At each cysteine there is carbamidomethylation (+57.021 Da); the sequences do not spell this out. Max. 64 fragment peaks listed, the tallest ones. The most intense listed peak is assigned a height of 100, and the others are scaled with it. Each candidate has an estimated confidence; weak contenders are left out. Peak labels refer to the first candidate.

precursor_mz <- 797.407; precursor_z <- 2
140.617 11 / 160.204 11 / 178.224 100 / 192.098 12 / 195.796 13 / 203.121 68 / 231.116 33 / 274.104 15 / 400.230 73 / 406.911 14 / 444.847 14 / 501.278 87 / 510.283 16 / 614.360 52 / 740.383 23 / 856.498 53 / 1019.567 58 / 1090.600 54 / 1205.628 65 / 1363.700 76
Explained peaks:
m/z 501.278: y5
m/z 1363.700: y12
m/z 400.230: y4
m/z 203.121: a2
m/z 1205.628: y10
m/z 1019.567: y8
m/z 1090.600: y9
m/z 856.498: y7
m/z 614.360: y6
m/z 231.116: b2
m/z 510.283: y8^2
m/z 274.104: int SAD
Call: MVSADAYK(gg)ITPGAR
Chance of being right: 0.99
Calculated mass: 1592.7981 Da; Cleavages seen: 8 of 13; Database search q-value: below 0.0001

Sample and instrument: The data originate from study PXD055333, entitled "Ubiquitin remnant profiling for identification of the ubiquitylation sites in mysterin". Material from Homo sapiens was analysed. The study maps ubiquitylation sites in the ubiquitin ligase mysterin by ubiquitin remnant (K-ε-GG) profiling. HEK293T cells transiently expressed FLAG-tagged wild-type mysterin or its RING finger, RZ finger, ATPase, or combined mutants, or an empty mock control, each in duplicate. The sample: strain: HEK293T; material: cells; genotype: mysterin RING finger and RZ finger mutant (H4014N/H4509A) overexpression; extract: K-ε-GG ubiquitin remnant peptide enrichment. Digestion protease: trypsin. Mass spectrometer: Orbitrap Fusion Lumos. Fragmentation method: HCD.